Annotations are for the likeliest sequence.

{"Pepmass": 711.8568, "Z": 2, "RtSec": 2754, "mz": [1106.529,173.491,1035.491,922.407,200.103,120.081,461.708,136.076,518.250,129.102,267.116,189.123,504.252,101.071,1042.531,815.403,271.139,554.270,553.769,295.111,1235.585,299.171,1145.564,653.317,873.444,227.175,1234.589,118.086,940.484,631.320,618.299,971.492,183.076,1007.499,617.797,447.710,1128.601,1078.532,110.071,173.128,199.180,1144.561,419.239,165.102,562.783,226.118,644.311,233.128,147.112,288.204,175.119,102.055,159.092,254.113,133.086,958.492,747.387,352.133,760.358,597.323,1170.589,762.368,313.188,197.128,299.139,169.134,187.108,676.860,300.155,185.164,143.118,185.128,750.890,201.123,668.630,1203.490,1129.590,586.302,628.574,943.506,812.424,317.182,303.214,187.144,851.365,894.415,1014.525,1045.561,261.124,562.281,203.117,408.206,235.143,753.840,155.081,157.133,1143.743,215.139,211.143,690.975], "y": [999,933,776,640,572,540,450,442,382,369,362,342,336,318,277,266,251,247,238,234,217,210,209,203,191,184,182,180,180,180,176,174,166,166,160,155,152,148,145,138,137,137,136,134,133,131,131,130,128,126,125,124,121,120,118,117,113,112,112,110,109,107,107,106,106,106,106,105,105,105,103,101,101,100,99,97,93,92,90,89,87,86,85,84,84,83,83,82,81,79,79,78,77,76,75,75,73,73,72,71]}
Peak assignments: 1106.529 is b10, 1035.491 is b9, 922.407 is b8, 120.081 is imm(F), 461.708 is b8++, 518.250 is b9++, 267.116 is a2, 189.123 is y2, 101.071 is imm(Q), 1042.531 is b10-CH4SO, 271.139 is AQA internal, 554.270 is b10++ M+1, 553.769 is b10++, 295.111 is b2, 1235.585 is b11 M+1, 299.171 is y3-H2O, 653.317 is b12++, 1234.589 is b11, 118.086 is y1, 940.484 is y9-H2O, 618.299 is b11++ M+1, 971.492 is b9-CH4SO, 1007.499 is a9, 617.797 is b11++, 1128.601 is y11, 1078.532 is a10, 644.311 is b12-H2O++, 958.492 is y9, 352.133 is b3, 1170.589 is b11-CH4SO, 313.188 is IAQ internal, 300.155 is y3-NH3, 317.182 is y3, 851.365 is b7, 894.415 is a8
Top candidate: M(ox)FGIDRDAIAQAV (confidence 99%)
Bond coverage: 9 of 12; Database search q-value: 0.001; Peptide ends: one end was not made by the enzyme; Order taken from the database: M1-F2, D5-D7

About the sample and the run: Sample organism: Homo sapiens. Conditions of this sample: strain: SH-SY5Y; material: conditioned culture medium (secretome); genotype: wild type; medium: serum-free RPMI. Digestion was done with trypsin. Instrument and fragmentation method: Orbitrap Fusion, HCD.